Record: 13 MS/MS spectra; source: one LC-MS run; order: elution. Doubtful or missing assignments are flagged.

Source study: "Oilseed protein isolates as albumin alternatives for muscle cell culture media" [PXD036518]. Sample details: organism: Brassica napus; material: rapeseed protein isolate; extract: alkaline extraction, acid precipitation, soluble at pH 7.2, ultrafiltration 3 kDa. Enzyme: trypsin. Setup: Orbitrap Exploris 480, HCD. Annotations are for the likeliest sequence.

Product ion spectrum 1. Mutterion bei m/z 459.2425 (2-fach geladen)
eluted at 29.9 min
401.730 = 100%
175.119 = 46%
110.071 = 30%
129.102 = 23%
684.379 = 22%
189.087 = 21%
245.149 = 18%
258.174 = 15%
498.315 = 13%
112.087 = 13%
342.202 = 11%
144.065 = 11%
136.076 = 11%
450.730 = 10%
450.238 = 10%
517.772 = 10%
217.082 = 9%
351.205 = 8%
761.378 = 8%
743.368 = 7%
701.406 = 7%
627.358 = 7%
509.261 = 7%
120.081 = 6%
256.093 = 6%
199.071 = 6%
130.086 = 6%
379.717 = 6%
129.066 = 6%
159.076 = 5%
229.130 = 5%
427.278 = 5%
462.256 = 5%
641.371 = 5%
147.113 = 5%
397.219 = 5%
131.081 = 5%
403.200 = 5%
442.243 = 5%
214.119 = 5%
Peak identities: 401.730 [y7^2], 175.119 [y1], 684.379 [y6-17], 189.087 [a2], 258.174 [y4^2], 498.315 [y4-17], 112.087 [R-17 immonium], 342.202 [y6-18^2], 450.730 [prec-17^2], 450.238 [prec-18^2], 217.082 [b2], 351.205 [y6^2], 743.368 [b7], 701.406 [y6], 627.358 [y5-17], 256.093 [b3-18], 199.071 [b2-18], 159.076 [internal-TG], 427.278 [y3-17], 131.081 [internal-TG-28]
Putative IDs:
  DTGEALRR (strong, 95%)
Calculated monoisotopic mass: 916.4726 Da
Precursor error: -2.4 ppm
Matched intensity: 65%
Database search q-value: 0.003
Neutral mass: 916.470 Da

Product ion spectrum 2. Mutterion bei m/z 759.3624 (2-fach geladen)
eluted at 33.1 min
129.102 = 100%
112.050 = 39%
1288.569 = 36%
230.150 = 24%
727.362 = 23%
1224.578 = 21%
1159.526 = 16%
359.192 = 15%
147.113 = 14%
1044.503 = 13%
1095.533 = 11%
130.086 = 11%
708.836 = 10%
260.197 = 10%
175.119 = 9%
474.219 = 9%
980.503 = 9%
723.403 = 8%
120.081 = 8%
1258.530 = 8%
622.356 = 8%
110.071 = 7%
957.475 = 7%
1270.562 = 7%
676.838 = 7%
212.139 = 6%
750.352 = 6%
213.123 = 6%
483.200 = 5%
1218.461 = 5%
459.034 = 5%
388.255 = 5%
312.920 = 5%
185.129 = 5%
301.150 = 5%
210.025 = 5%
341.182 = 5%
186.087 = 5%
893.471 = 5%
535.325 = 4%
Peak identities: 129.102 [y1-18], 1288.569 [y11], 230.150 [b2], 727.362 [prec-64^2], 1224.578 [y11-64], 1159.526 [y10], 359.192 [b3], 147.113 [y1], 1044.503 [y9], 1095.533 [y10-64], 130.086 [y1-17], 708.836 [y12^2], 260.197 [y2], 474.219 [b4], 980.503 [y9-64], 723.403 [y6], 120.081 [F immonium], 1258.530 [b11], 622.356 [y5], 957.475 [y8], 1270.562 [y11-18], 676.838 [y12-64^2], 212.139 [b2-18], 750.352 [prec-18^2], 213.123 [b2-17], 483.200 [b9-18^2], 388.255 [y3], 341.182 [b3-18], 893.471 [y8-64], 535.325 [y4]
Putative IDs:
  TKEDSSM[Oxidation]TSFQIK (very strong, 99%)
Calculated monoisotopic mass: 1516.7079 Da
Precursor error: +1.5 ppm
Matched intensity: 82%
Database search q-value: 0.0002
Neutral mass: 1516.710 Da

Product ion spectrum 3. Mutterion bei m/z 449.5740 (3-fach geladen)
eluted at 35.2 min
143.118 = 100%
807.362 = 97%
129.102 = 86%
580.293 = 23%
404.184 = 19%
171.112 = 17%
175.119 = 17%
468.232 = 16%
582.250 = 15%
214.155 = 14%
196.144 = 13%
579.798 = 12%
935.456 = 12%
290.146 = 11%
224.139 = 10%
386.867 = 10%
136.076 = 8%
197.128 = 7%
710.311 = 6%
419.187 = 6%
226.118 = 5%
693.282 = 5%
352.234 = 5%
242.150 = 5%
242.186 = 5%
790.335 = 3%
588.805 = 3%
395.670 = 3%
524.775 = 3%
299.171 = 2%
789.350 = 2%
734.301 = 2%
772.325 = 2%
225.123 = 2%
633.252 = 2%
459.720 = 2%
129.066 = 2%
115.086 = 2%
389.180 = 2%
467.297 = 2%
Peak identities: 143.118 [a2], 807.362 [y6], 580.293 [y9-17^2], 404.184 [y6^2], 171.112 [b2], 175.119 [y1], 468.232 [y7^2], 582.250 [y4], 214.155 [internal-LQ-28], 579.798 [y9-18^2], 935.456 [y7], 290.146 [y2], 136.076 [Y immonium], 710.311 [y5], 419.187 [y3], 226.118 [internal-PQ], 693.282 [y5-17], 242.150 [internal-LQ], 242.186 [internal-LK], 790.335 [y6-17], 588.805 [y9^2], 395.670 [y6-17^2], 524.775 [y8^2], 299.171 [b3], 789.350 [y6-18], 633.252 [internal-PQYED], 459.720 [y7-17^2], 389.180 [internal-PQY], 467.297 [internal-QLKP]
Putative IDs:
  GLQLKPQYEDR (very strong, 99%)
Calculated monoisotopic mass: 1345.6990 Da
Precursor error: +0.9 ppm
Matched intensity: 75%
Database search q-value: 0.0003
Neutral mass: 1345.700 Da

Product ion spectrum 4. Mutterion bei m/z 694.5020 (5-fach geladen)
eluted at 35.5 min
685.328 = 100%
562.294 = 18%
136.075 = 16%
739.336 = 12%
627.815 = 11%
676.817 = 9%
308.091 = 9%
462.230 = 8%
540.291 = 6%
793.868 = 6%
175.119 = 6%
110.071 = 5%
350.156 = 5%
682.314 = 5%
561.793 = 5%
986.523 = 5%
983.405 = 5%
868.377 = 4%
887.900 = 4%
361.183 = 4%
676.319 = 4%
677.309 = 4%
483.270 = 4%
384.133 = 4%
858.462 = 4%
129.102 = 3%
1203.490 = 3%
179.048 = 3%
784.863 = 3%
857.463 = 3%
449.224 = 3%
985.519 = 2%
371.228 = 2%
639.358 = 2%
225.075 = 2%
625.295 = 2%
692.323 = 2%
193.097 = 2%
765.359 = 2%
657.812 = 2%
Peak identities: 136.075 [Y immonium], 739.336 [y7], 462.230 [y4], 793.868 [b15^2], 175.119 [y1], 110.071 [H immonium], 682.314 [y6], 983.405 [y9], 868.377 [y8], 887.900 [b17^2], 361.183 [y3], 1203.490 [y11], 784.863 [b15-18^2], 371.228 [b3], 625.295 [y5], 692.323 [b13-18^2], 765.359 [b14^2], 657.812 [b12^2]
Putative IDs:
  EKLPGHHDQSGQSQGMGMGTTTGYDEGGYTGER (strong, 90%)
Calculated monoisotopic mass: 3467.4743 Da
Precursor error: -0.2 ppm
Matched intensity: 31%
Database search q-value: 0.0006
Neutral mass: 3467.474 Da

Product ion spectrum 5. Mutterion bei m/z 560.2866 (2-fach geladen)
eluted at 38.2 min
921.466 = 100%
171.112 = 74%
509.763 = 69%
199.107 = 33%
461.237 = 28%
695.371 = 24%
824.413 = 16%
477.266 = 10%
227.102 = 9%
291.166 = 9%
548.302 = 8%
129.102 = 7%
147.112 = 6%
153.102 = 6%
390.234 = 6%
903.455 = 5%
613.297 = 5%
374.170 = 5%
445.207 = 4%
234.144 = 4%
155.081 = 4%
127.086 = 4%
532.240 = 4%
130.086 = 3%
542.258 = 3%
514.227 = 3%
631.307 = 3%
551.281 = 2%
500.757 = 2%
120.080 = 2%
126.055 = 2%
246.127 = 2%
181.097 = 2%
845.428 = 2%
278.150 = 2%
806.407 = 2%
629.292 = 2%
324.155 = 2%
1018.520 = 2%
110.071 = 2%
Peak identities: 921.466 [y9], 171.112 [a2], 509.763 [y10^2], 199.107 [b2], 461.237 [y9^2], 695.371 [y7], 824.413 [y8], 477.266 [y5], 227.102 [internal-PE], 291.166 [y3], 548.302 [y6], 129.102 [y1-18], 147.112 [y1], 390.234 [y4], 903.455 [y9-18], 374.170 [internal-PEF], 445.207 [internal-PEFA], 234.144 [y2], 532.240 [internal-PEFAS], 130.086 [y1-17], 542.258 [internal-PPEFA], 631.307 [internal-PEFASV], 551.281 [prec-18^2], 500.757 [y10-18^2], 120.080 [F immonium], 181.097 [b2-18], 278.150 [b3-18], 806.407 [y8-18], 629.292 [internal-PPEFAS], 324.155 [internal-PPE], 1018.520 [y10]
Putative IDs:
  TPPEFASVGSK (very strong, 99%)
Calculated monoisotopic mass: 1118.5608 Da
Precursor error: -1.9 ppm
Matched intensity: 94%
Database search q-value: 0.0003
Neutral mass: 1118.559 Da

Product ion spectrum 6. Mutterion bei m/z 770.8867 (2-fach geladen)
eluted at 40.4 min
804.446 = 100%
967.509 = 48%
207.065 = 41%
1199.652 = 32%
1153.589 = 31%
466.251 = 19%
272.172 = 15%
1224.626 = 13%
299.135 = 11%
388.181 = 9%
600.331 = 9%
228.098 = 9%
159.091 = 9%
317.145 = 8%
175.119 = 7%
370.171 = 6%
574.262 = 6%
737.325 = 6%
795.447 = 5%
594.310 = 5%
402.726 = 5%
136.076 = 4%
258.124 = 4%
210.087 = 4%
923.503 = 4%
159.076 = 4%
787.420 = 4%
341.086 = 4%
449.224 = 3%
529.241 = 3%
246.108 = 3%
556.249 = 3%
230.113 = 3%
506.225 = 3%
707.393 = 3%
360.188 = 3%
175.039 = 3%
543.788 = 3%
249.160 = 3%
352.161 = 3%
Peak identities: 804.446 [y7], 967.509 [y8], 1153.589 [y9], 466.251 [y4], 1224.626 [y10], 299.135 [b4-18], 388.181 [b5], 228.098 [b3-18], 159.091 [W immonium], 317.145 [b4], 175.119 [y1], 370.171 [b5-18], 574.262 [b6], 737.325 [b7], 594.310 [y5], 402.726 [y7^2], 136.076 [Y immonium], 258.124 [internal-AW], 159.076 [b2], 787.420 [y7-17], 449.224 [y4-17], 246.108 [b3], 556.249 [b6-18], 230.113 [internal-SAA], 707.393 [y6], 360.188 [a5]
Putative IDs:
  ASSAAWYPIQPGHR (very strong, 99%)
Calculated monoisotopic mass: 1539.7583 Da
Precursor error: +0.4 ppm
Matched intensity: 71%
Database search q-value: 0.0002
Neutral mass: 1539.759 Da

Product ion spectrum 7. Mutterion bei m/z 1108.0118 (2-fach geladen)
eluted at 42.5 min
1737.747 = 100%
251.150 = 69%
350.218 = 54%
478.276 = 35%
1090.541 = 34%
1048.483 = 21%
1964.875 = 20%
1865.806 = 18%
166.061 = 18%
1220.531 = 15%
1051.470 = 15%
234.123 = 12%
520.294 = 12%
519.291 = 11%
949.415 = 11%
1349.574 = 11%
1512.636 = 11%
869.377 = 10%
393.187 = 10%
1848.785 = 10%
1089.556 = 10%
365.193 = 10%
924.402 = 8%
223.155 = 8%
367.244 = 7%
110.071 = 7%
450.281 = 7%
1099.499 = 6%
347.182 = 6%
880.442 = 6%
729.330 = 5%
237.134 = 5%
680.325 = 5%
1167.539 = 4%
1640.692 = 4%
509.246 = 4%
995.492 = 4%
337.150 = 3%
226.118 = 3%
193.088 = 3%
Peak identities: 1737.747 [y16], 251.150 [b2], 350.218 [b3], 478.276 [b4], 1048.483 [y10], 1964.875 [y18], 1865.806 [y17], 1220.531 [y12], 1051.470 [y19^2], 949.415 [y9], 1349.574 [y13], 1512.636 [y14], 869.377 [y16^2], 1848.785 [y17-17], 365.193 [internal-HVQ], 924.402 [y17-18^2], 223.155 [a2], 110.071 [H immonium], 450.281 [a4], 1099.499 [prec-17^2], 729.330 [y7], 237.134 [internal-HV], 1167.539 [b10], 1640.692 [y15], 509.246 [y5], 995.492 [b8], 226.118 [internal-QP]
Putative IDs:
  IHVQPQYEGDVGYGYGYGGR (very strong, 99%)
Calculated monoisotopic mass: 2214.0130 Da
Precursor error: -1.8 ppm
Matched intensity: 77%
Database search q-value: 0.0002
Taxon: Brassica napus
Neutral mass: 2214.009 Da

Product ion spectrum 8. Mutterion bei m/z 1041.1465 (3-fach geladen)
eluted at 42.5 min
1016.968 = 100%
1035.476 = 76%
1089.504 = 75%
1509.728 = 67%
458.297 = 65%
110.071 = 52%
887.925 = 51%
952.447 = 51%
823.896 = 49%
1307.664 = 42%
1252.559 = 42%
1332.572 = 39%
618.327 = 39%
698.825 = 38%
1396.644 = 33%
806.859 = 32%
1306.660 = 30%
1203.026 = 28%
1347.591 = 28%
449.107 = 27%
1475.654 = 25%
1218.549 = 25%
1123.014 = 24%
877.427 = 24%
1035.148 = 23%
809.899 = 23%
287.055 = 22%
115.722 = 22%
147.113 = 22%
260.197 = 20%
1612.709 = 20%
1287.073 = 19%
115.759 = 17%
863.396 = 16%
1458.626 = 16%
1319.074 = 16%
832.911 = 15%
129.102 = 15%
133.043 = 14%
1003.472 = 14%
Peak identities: 1016.968 [b16^2], 1035.476 [prec-17^3], 1089.504 [y9], 1509.728 [b12], 458.297 [y4], 110.071 [H immonium], 887.925 [b14^2], 952.447 [b15^2], 823.896 [b13^2], 1252.559 [b20^2], 1332.572 [b21^2], 618.327 [y5], 698.825 [b11^2], 1396.644 [b11], 806.859 [y13^2], 1203.026 [b19^2], 1347.591 [y11], 1475.654 [y12], 1218.549 [y10], 1123.014 [b18^2], 877.427 [y7], 1035.148 [prec-18^3], 147.113 [y1], 260.197 [y2], 1612.709 [y13], 863.396 [y14^2], 1458.626 [y12-17], 129.102 [y1-18], 133.043 [C(cam) immonium]
Putative IDs:
  RPPLLQQC[Carbamidomethyl]C[Carbamidomethyl]NELHQEEPDC[Carbamidomethyl]VC[Carbamidomethyl]PTLK (very strong, 98%)
Calculated monoisotopic mass: 3120.4249 Da
Precursor error: -2.3 ppm
Matched intensity: 82%
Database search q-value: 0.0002
Taxon: Brassica napus
Neutral mass: 3120.418 Da

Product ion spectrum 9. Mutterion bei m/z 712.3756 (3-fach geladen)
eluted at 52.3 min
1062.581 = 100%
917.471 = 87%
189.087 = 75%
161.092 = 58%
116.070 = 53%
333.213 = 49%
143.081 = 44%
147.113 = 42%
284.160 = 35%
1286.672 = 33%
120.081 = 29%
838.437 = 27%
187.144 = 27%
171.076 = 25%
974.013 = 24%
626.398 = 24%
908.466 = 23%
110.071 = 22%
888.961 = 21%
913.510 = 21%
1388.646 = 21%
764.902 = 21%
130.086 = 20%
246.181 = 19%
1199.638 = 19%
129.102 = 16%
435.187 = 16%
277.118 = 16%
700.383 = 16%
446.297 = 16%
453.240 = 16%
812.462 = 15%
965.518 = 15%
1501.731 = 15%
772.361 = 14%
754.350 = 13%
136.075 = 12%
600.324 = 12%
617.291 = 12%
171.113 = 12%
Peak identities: 1062.581 [y9], 917.471 [y16^2], 189.087 [b2], 161.092 [a2], 333.213 [y3], 147.113 [y1], 284.160 [b3-18], 1286.672 [y11], 120.081 [F immonium], 838.437 [y14^2], 171.076 [b2-18], 974.013 [y17^2], 908.466 [y16-18^2], 110.071 [H immonium], 888.961 [y15^2], 764.902 [y13^2], 130.086 [y1-17], 246.181 [y2], 1199.638 [y10], 129.102 [y1-18], 435.187 [internal-GTFE], 277.118 [internal-FE], 700.383 [y12^2], 446.297 [y4], 136.075 [Y immonium], 600.324 [y10^2], 617.291 [internal-PNEYL], 171.113 [internal-IG]
Putative IDs:
  STIGTFEISHPNEYLISVK (very strong, 99%)
Calculated monoisotopic mass: 2134.0946 Da
Precursor error: +4.8 ppm
Matched intensity: 76%
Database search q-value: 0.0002
Neutral mass: 2134.105 Da

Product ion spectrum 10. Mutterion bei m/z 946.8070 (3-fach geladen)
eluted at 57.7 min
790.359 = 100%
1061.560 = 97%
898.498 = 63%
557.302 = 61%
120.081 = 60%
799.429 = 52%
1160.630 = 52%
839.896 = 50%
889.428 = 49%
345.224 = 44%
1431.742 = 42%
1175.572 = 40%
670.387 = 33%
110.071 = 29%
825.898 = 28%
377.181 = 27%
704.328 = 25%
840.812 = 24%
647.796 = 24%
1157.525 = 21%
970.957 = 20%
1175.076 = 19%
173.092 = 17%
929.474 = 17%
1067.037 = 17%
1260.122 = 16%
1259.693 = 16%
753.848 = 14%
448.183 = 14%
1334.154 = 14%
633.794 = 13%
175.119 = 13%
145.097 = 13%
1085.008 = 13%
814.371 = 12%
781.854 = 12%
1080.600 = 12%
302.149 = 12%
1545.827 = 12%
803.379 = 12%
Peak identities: 790.359 [b15^2], 1061.560 [y9], 898.498 [y8], 557.302 [y5], 120.081 [F immonium], 799.429 [y7], 1160.630 [y10], 839.896 [b16^2], 889.428 [b17^2], 345.224 [y3], 1431.742 [y13], 1175.572 [y21^2 isotope], 670.387 [y6], 110.071 [H immonium], 377.181 [b4], 704.328 [b13^2], 647.796 [b12^2], 1157.525 [b11], 970.957 [b18^2], 1175.076 [y21^2], 173.092 [b2], 1067.037 [y19^2], 1260.122 [y23^2], 1259.693 [y11], 175.119 [y1], 145.097 [a2], 1085.008 [b20^2], 302.149 [b3-18]
Putative IDs:
  ATFGITDHAQDHLGDVVYVELPDLGR (very strong, 99%)
Calculated monoisotopic mass: 2837.3984 Da
Precursor error: +0.3 ppm
Matched intensity: 85%
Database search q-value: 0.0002
Neutral mass: 2837.399 Da

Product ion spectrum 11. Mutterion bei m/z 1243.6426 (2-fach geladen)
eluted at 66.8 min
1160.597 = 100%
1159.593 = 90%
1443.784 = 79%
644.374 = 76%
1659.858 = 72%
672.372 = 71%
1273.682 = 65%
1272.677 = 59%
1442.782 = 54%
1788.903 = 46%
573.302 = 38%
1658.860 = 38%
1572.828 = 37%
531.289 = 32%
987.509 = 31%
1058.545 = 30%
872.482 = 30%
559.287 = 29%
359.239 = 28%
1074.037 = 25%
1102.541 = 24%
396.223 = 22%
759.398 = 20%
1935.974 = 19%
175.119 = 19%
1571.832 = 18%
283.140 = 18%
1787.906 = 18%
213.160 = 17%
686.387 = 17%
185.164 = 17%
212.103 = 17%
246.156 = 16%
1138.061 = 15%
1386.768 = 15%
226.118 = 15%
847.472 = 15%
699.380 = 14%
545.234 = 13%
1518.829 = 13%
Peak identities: 1160.597 [y11 isotope], 1159.593 [y11], 1443.784 [y14 isotope], 644.374 [y6], 1659.858 [y16 isotope], 1273.682 [y12 isotope], 1272.677 [y12], 1442.782 [y14], 1658.860 [y16], 531.289 [y5], 987.509 [y9], 1058.545 [y10], 872.482 [y8], 359.239 [y3], 759.398 [y7], 175.119 [y1], 1571.832 [y15], 1787.906 [y17], 213.160 [b2], 185.164 [a2], 212.103 [internal-PN], 246.156 [y2], 226.118 [internal-AGP], 699.380 [b7]
Putative IDs:
  VLAGPNFESEGLITADLDLGDIAR (very strong, 99%)
Calculated monoisotopic mass: 2485.2700 Da
Precursor error: +0.2 ppm
Matched intensity: 70%
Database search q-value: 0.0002
Neutral mass: 2485.271 Da

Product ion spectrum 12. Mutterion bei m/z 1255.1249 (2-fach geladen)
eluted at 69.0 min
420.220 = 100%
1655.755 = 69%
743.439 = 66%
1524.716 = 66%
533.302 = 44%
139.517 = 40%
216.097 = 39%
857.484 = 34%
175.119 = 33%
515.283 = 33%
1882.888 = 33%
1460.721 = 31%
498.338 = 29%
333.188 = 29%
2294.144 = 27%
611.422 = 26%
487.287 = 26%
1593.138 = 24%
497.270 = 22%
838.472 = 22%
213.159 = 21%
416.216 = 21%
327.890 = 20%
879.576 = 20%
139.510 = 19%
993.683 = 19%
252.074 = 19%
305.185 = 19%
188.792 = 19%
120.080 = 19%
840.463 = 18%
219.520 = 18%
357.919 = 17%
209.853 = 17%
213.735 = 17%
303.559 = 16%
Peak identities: 420.220 [y4], 743.439 [y7], 533.302 [y5], 216.097 [internal-SQ], 857.484 [y8], 175.119 [y1], 515.283 [b5], 333.188 [y3], 487.287 [a5], 497.270 [b5-18], 838.472 [b8-17], 213.159 [internal-VL], 416.216 [b4], 120.080 [F immonium], 840.463 [y8-17]
Putative IDs:
  SISQVLNLM[Oxidation]DQFMENPLLSASR (weak, 50%)
  SISQVLNLMDQFM[Oxidation]ENPLLSASR (very weak, 35%)
Taxon: Brassica napus
Neutral mass: 2508.235 Da

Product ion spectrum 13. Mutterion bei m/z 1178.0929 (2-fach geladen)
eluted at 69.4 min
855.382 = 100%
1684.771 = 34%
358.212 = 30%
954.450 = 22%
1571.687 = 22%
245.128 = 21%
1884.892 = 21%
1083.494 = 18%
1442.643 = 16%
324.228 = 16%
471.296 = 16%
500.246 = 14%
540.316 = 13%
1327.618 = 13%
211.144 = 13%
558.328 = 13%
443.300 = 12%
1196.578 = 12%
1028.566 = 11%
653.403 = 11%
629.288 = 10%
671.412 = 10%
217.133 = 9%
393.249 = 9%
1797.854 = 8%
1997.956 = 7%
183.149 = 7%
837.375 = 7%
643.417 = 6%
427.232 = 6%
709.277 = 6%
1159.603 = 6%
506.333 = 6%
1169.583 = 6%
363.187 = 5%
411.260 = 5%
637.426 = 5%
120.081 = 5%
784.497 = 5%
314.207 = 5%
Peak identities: 855.382 [y7], 1684.771 [y14], 358.212 [b3], 954.450 [y8], 1571.687 [y13], 245.128 [b2], 1884.892 [y16], 1083.494 [y9], 1442.643 [y12], 324.228 [internal-PII], 471.296 [b4], 500.246 [y4], 540.316 [b5-18], 1327.618 [y11], 211.144 [internal-PI], 558.328 [b5], 443.300 [a4], 1196.578 [y10], 1028.566 [b9], 653.403 [b6-18], 629.288 [y5], 671.412 [b6], 217.133 [a2], 1797.854 [y15], 1997.956 [y17], 183.149 [internal-PI-28], 837.375 [y7-18], 643.417 [a6], 709.277 [internal-PEEHSE], 1159.603 [b10], 1169.583 [prec-17^2], 363.187 [y3], 411.260 [internal-PIIS], 637.426 [internal-PIISIL], 120.081 [F immonium], 784.497 [b7], 314.207 [internal-IIS]
Putative IDs:
  FPIISILEDMLEVPEEHSEK (very strong, 99%)
Calculated monoisotopic mass: 2354.1716 Da
Precursor error: -0.1 ppm
Matched intensity: 96%
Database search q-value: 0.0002
Neutral mass: 2354.171 Da